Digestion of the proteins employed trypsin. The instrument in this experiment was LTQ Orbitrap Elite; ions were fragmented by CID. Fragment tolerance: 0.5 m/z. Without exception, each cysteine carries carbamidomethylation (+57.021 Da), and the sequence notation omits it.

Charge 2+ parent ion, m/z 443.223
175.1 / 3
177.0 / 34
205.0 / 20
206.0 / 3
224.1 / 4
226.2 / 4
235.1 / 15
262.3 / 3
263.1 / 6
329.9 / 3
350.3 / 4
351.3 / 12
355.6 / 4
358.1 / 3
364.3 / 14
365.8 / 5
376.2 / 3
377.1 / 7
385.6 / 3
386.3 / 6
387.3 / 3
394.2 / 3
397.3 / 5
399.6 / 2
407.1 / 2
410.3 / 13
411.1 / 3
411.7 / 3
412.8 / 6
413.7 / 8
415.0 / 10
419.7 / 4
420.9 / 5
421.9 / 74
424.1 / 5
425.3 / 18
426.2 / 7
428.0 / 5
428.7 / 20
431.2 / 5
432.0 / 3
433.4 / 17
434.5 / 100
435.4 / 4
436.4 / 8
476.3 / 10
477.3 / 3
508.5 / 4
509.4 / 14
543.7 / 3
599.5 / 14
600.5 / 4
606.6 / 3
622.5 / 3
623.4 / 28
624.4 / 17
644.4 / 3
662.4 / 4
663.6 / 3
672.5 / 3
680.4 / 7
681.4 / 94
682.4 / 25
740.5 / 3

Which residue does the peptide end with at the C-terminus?
Lysine, i.e. K.

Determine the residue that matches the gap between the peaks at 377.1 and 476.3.
A residue mass of 99.1, that of valine (V), matches the observed gap of 99.2.

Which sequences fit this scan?
GFGDVGEAK(+6), firm, 99%

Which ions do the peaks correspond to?
177.0 is a2; 205.0 is b2; 224.1 is y2; 262.3 is b3; 377.1 is b4; 410.3 is y4; 415.0 is y8++; 434.5 is parent-H2O++; 476.3 is b5; 477.3 is b5 iso1; 509.4 is y5; 624.4 is y6; 644.4 is b7-H2O; 662.4 is b7; 681.4 is y7; 682.4 is y7 iso1

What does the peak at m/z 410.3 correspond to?
What appears at m/z 410.3 is y4, namely the last 4 residues (GEAK), charge 1+.

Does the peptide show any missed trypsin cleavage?
None were missed.

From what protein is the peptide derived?
Ubiquitin-associated protein 2-like (UBAP2L, Q14157), residues 345 to 353.